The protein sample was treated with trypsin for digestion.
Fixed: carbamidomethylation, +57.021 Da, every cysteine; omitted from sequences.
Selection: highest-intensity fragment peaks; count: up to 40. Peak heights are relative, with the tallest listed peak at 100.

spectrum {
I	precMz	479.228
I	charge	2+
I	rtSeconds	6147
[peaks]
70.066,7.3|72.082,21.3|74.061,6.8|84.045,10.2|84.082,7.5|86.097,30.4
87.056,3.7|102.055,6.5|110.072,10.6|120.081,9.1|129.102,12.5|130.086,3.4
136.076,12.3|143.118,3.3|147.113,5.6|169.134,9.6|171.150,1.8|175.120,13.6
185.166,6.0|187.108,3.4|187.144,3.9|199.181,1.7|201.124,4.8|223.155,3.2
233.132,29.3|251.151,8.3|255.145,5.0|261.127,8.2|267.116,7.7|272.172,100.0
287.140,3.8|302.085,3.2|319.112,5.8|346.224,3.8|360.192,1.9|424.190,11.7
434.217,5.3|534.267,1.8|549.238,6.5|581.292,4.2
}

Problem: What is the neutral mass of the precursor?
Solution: Take the m/z, subtract 1.00728, multiply what remains by 2, and you get 956.441 Da.

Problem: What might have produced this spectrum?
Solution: M[Oxidation]LYFDPR
Posterior probability: 95%

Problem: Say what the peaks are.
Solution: 70.07 P immonium; 86.10 L/I immonium; 120.08 F immonium; 136.08 Y immonium; 175.12 y1; 233.13 a2; 255.15 y2-NH3; 261.13 b2; 272.17 y2; 360.19 b3-CH4SO; 424.19 b3; 534.27 y4